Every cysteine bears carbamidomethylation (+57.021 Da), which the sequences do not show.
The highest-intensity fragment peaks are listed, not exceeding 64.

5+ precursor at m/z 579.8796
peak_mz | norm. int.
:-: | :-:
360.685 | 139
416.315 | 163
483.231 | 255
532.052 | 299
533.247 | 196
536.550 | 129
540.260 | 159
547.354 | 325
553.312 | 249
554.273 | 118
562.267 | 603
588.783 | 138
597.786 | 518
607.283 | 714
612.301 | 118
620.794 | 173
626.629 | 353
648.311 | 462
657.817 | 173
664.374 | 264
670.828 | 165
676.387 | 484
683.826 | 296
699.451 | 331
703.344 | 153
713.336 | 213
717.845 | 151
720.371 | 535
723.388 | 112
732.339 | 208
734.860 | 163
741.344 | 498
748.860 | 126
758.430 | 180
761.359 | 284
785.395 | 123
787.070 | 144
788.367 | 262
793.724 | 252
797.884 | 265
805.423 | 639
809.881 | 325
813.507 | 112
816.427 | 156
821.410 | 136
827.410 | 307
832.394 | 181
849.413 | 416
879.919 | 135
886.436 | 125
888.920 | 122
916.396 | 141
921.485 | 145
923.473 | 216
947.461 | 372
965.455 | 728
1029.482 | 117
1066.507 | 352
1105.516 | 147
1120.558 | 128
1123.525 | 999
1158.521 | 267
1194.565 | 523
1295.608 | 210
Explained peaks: y5 (676.387), y6 +E (805.423), y7 +C (965.455), y7²⁺ (483.231), y8 +T (1066.507), y9 +G (1123.525), y9²⁺ (562.267), y10 +A (1194.565), y10²⁺ (597.786), y11 +T (1295.608), y11²⁺ (648.311), y12²⁺ +A (683.826), y13²⁺ +N[+0.9840] (741.344), y14²⁺ +L (797.884), y21³⁺ (793.724), y22³⁺ +T (827.410), y7-H2O (947.461), y9-H2O (1105.516), y10-H2O²⁺ (588.783), y13-H2O²⁺ (732.339), b11-H2O (1120.558)
Proposed sequence: SQAETGEIKGHYLN[+0.9840]ATAGTCEEMIKR 0.45 or SQAETGEIKGHYLN[+0.9840]ATAGTCEEMLKR 0.45
Mass alone cannot separate the I and L versions.

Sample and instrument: The sample comes from Arabidopsis thaliana. Digestion was done with trypsin. What were the spectra measured on? Q Exactive.